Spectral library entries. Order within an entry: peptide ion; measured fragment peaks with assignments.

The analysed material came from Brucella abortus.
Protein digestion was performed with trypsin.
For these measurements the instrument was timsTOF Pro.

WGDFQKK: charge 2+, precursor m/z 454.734
BEGIN PEAKS
productMz = 722.38; y = 100; assignment = y6
productMz = 734.38; y = 64
productMz = 910.49; y = 20
productMz = 666.37; y = 17
productMz = 550.33; y = 14; assignment = y4
productMz = 706.36; y = 12
productMz = 391.20; y = 12
productMz = 691.40; y = 12
productMz = 276.13; y = 11
productMz = 323.15; y = 11
productMz = 392.54; y = 11
productMz = 275.20; y = 11
productMz = 744.38; y = 10
productMz = 563.34; y = 9
productMz = 254.09; y = 9
productMz = 234.17; y = 9
productMz = 576.37; y = 9
productMz = 538.73; y = 9
productMz = 244.14; y = 8
productMz = 604.28; y = 8
productMz = 349.17; y = 8
productMz = 401.23; y = 8
productMz = 608.30; y = 8
productMz = 629.34; y = 8
productMz = 306.65; y = 8
productMz = 404.21; y = 8
productMz = 422.21; y = 8
productMz = 677.36; y = 8
productMz = 343.19; y = 7
productMz = 764.37; y = 7
productMz = 761.35; y = 7
productMz = 370.18; y = 7
productMz = 546.35; y = 7
productMz = 435.19; y = 7
productMz = 568.32; y = 7
productMz = 830.34; y = 7
productMz = 388.29; y = 7
productMz = 403.71; y = 7
productMz = 413.17; y = 7
productMz = 427.20; y = 7
productMz = 432.73; y = 7
productMz = 337.16; y = 6
productMz = 346.20; y = 6
productMz = 385.26; y = 6
productMz = 427.23; y = 6
productMz = 445.24; y = 6
productMz = 608.32; y = 6
productMz = 688.34; y = 6
productMz = 321.14; y = 6
productMz = 387.22; y = 6
productMz = 609.37; y = 6
productMz = 373.14; y = 6
productMz = 411.24; y = 6
productMz = 506.21; y = 6; assignment = b4
productMz = 307.14; y = 6
productMz = 545.31; y = 6
productMz = 596.27; y = 6
productMz = 644.33; y = 6
productMz = 359.18; y = 6
productMz = 477.17; y = 6
productMz = 540.27; y = 6
productMz = 571.32; y = 6
productMz = 576.28; y = 6
productMz = 556.34; y = 5
END PEAKS
ID confidence: strong, 85%

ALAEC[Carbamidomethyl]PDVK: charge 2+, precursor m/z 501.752
BEGIN PEAKS
productMz = 818.37; y = 100; assignment = y7
productMz = 747.33; y = 32; assignment = y6
productMz = 458.26; y = 30; assignment = y4
productMz = 618.29; y = 29; assignment = y5
productMz = 373.12; y = 7; assignment = int. C[Carbamidomethyl]PD
productMz = 729.32; y = 7; assignment = y6-H2O
productMz = 361.12; y = 6; assignment = int. AEC[Carbamidomethyl]
productMz = 931.45; y = 6; assignment = y8
productMz = 573.20; y = 5
productMz = 472.19; y = 4; assignment = int. C[Carbamidomethyl]PDV
productMz = 702.41; y = 4
productMz = 672.27; y = 4
productMz = 830.47; y = 4
productMz = 800.36; y = 4; assignment = y7-H2O
productMz = 361.21; y = 4; assignment = y3
productMz = 246.18; y = 3; assignment = y2
productMz = 813.44; y = 3
productMz = 601.28; y = 3
productMz = 644.27; y = 2
productMz = 600.28; y = 2; assignment = y5-H2O
productMz = 783.33; y = 2
productMz = 444.19; y = 2
productMz = 601.27; y = 2; assignment = y5-NH3
productMz = 440.25; y = 2; assignment = y4-H2O
productMz = 415.17; y = 2
productMz = 601.23; y = 2
productMz = 312.15; y = 1; assignment = int. PDV
productMz = 615.38; y = 1
productMz = 686.28; y = 1
productMz = 385.21; y = 1; assignment = b4
productMz = 445.28; y = 1
productMz = 545.24; y = 1; assignment = b5
productMz = 471.22; y = 1
productMz = 213.09; y = 1; assignment = int. PD
productMz = 343.20; y = 1; assignment = y3-H2O
productMz = 812.47; y = 1
productMz = 409.69; y = 1; assignment = y7^2
productMz = 410.19; y = 1
END PEAKS
ID confidence: very strong, 99%

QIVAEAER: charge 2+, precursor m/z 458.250
BEGIN PEAKS
productMz = 674.35; y = 100; assignment = y6
productMz = 575.28; y = 71; assignment = y5
productMz = 897.48; y = 39
productMz = 504.24; y = 16; assignment = y4
productMz = 375.20; y = 14; assignment = y3
productMz = 787.43; y = 7; assignment = y7
productMz = 539.24; y = 6
productMz = 523.29; y = 4; assignment = b5-H2O
productMz = 224.14; y = 3; assignment = b2-H2O
productMz = 296.20; y = 3
productMz = 300.15; y = 3
productMz = 659.33; y = 3
productMz = 324.19; y = 3; assignment = b3-NH3
productMz = 440.24; y = 3
productMz = 394.26; y = 2
productMz = 252.10; y = 2
productMz = 341.14; y = 2
productMz = 341.11; y = 2
productMz = 642.32; y = 2
productMz = 657.31; y = 2; assignment = y6-NH3
productMz = 900.47; y = 2
productMz = 486.23; y = 2; assignment = y4-H2O
productMz = 543.31; y = 2
productMz = 620.34; y = 2
productMz = 196.14; y = 2
productMz = 439.17; y = 2
productMz = 501.24; y = 2
productMz = 450.74; y = 2
productMz = 663.77; y = 2
productMz = 557.25; y = 2
productMz = 539.26; y = 2
productMz = 358.17; y = 2; assignment = y3-NH3
productMz = 288.14; y = 2; assignment = y5^2
productMz = 472.24; y = 2
productMz = 574.30; y = 2
productMz = 670.33; y = 2
productMz = 684.33; y = 2
productMz = 214.13; y = 2
productMz = 295.21; y = 2
productMz = 786.48; y = 2
productMz = 437.26; y = 1
productMz = 653.34; y = 1
productMz = 656.42; y = 1
productMz = 816.48; y = 1
productMz = 646.29; y = 1
productMz = 771.43; y = 1
productMz = 645.32; y = 1
productMz = 674.27; y = 1
productMz = 304.16; y = 1; assignment = y2
productMz = 551.26; y = 1
productMz = 585.25; y = 1
productMz = 684.43; y = 1
productMz = 789.44; y = 1
productMz = 497.24; y = 1
productMz = 357.19; y = 1; assignment = y3-H2O
productMz = 455.20; y = 1
productMz = 504.29; y = 1
productMz = 517.27; y = 1
productMz = 257.20; y = 1
productMz = 629.33; y = 1
productMz = 839.36; y = 1
END PEAKS
ID confidence: very strong, 99%

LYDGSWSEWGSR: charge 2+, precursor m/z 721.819
BEGIN PEAKS
productMz = 1166.49; y = 100; assignment = y10
productMz = 1424.64; y = 51
productMz = 907.41; y = 44; assignment = y7
productMz = 718.31; y = 41
productMz = 461.21; y = 26
productMz = 249.16; y = 25; assignment = a2
productMz = 1060.47; y = 24
productMz = 1051.45; y = 22; assignment = y9
productMz = 390.18; y = 22
productMz = 373.17; y = 22
productMz = 286.14; y = 22
productMz = 563.25; y = 18
productMz = 319.17; y = 18; assignment = y3
productMz = 662.34; y = 17
productMz = 532.67; y = 15
productMz = 878.41; y = 15
productMz = 559.25; y = 14
productMz = 614.28; y = 14
productMz = 614.30; y = 14
productMz = 500.22; y = 14
productMz = 505.26; y = 14; assignment = y4
productMz = 294.16; y = 13
productMz = 488.16; y = 13
productMz = 532.25; y = 13
productMz = 604.30; y = 13
productMz = 1053.47; y = 12
productMz = 387.14; y = 12
productMz = 704.39; y = 12
productMz = 514.27; y = 12
productMz = 654.37; y = 12
productMz = 339.20; y = 11
productMz = 481.16; y = 11
productMz = 535.72; y = 11
productMz = 569.25; y = 11
productMz = 656.81; y = 11
productMz = 942.49; y = 11
productMz = 508.24; y = 11
productMz = 634.29; y = 11; assignment = y5
productMz = 517.73; y = 11
productMz = 386.15; y = 11
productMz = 434.19; y = 11
productMz = 480.25; y = 11
productMz = 700.31; y = 11
productMz = 399.22; y = 10
productMz = 1057.54; y = 10
productMz = 432.19; y = 10
productMz = 543.71; y = 10
productMz = 612.80; y = 10
productMz = 924.98; y = 10
productMz = 283.13; y = 10
productMz = 475.74; y = 10
productMz = 497.72; y = 10; assignment = y8^2
productMz = 741.36; y = 10
productMz = 1169.50; y = 10
productMz = 1197.49; y = 10
productMz = 268.18; y = 10
productMz = 343.16; y = 9
productMz = 389.19; y = 9
productMz = 570.75; y = 9
productMz = 677.27; y = 9
productMz = 1039.49; y = 9
productMz = 229.12; y = 9
productMz = 246.16; y = 9
productMz = 431.20; y = 9; assignment = b4-H2O
END PEAKS
ID confidence: very strong, 99%

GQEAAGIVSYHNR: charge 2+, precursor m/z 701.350
BEGIN PEAKS
productMz = 775.38; y = 100; assignment = y6
productMz = 945.49; y = 90; assignment = y8
productMz = 1016.53; y = 63; assignment = y9
productMz = 1401.69; y = 58; assignment = parent
productMz = 676.32; y = 54; assignment = y5
productMz = 589.29; y = 39; assignment = y4
productMz = 1087.56; y = 31; assignment = y10
productMz = 369.14; y = 25; assignment = b4-NH3
productMz = 386.17; y = 21; assignment = b4
productMz = 457.20; y = 20; assignment = b5
productMz = 315.13; y = 19; assignment = b3
productMz = 298.10; y = 19; assignment = b3-NH3
productMz = 1216.60; y = 18; assignment = y11
productMz = 888.46; y = 18; assignment = y7
productMz = 514.22; y = 14; assignment = b6
productMz = 315.12; y = 12
productMz = 440.18; y = 11; assignment = b5-NH3
productMz = 599.31; y = 11; assignment = a7
productMz = 607.80; y = 11
productMz = 660.29; y = 10
productMz = 582.29; y = 10
productMz = 775.41; y = 9
productMz = 412.19; y = 9
productMz = 1198.59; y = 9; assignment = y11-H2O
productMz = 627.30; y = 8; assignment = b7
productMz = 590.28; y = 7
productMz = 298.11; y = 7
productMz = 525.27; y = 7
productMz = 311.13; y = 6
productMz = 346.18; y = 6
productMz = 358.17; y = 6; assignment = a4
productMz = 693.33; y = 6
productMz = 454.23; y = 5
productMz = 610.28; y = 5; assignment = b7-NH3
productMz = 351.13; y = 5
productMz = 388.20; y = 5; assignment = y6^2
productMz = 412.17; y = 5
productMz = 999.50; y = 5; assignment = y9-NH3
productMz = 946.53; y = 5
productMz = 929.47; y = 5
productMz = 426.23; y = 4; assignment = y3
productMz = 426.16; y = 4
productMz = 414.16; y = 4
productMz = 435.20; y = 4
productMz = 464.21; y = 4
productMz = 471.26; y = 4
productMz = 328.16; y = 4
productMz = 340.16; y = 4
productMz = 365.15; y = 4
productMz = 648.82; y = 4
productMz = 414.23; y = 4
productMz = 254.04; y = 4
productMz = 329.14; y = 4; assignment = int. QEA
productMz = 508.78; y = 4
productMz = 509.26; y = 4
productMz = 289.16; y = 3; assignment = y2
productMz = 473.75; y = 3
productMz = 545.28; y = 3
productMz = 684.31; y = 3
productMz = 594.25; y = 3
productMz = 392.17; y = 3
productMz = 404.19; y = 3
productMz = 272.14; y = 3
productMz = 473.30; y = 3
END PEAKS
ID confidence: very strong, 99%